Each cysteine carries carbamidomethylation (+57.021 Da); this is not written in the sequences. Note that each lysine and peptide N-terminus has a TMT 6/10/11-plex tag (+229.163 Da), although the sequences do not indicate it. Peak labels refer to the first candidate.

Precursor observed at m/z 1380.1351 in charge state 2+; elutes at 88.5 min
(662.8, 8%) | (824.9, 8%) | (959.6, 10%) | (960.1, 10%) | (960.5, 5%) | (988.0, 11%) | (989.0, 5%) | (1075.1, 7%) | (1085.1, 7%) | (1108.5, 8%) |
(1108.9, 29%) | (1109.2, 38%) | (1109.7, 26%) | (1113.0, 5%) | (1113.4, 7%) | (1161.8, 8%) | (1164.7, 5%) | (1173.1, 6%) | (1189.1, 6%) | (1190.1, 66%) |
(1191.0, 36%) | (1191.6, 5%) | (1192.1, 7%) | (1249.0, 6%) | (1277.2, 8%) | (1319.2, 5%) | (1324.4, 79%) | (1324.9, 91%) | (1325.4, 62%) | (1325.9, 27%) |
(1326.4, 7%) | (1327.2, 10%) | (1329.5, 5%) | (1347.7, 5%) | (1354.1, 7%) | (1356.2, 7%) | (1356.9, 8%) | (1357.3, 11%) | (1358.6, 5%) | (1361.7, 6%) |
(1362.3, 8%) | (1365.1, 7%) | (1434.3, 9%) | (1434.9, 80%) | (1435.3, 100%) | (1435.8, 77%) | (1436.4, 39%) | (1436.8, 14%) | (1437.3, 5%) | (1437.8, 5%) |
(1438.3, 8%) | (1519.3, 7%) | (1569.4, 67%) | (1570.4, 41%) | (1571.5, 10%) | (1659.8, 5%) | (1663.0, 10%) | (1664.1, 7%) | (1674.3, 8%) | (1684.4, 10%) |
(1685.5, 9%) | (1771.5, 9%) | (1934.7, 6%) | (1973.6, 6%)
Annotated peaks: 824.9 b5, 960.1 a6, 988.0 b6, 989.0 b6 13C, 1075.1 b7, 1085.1 y9, 1173.1 b8-NH3, 1190.1 b8, 1191.0 b8 13C, 1277.2 b9, 1319.2 y11, 1569.4 y13, 1570.4 y13 13C, 1674.3 b12, 1684.4 y14, 1685.5 y14 13C, 1771.5 y15, 1934.7 y16, 1973.6 b14
Peptide: GTCNYYSN[Deamidated]SYSFWLASLNPER (30%)
Measured neutral mass: 2758.256 Da

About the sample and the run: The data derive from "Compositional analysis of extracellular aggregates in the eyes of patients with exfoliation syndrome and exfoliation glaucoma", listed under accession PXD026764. Biological source: Homo sapiens. The sample: material: lens capsule; fraction: 29% acetonitrile elution step. The enzyme used for digestion was trypsin. Instrument used: Orbitrap Fusion. Fragmentation used: CID. Fragment tolerance: 0.5 m/z.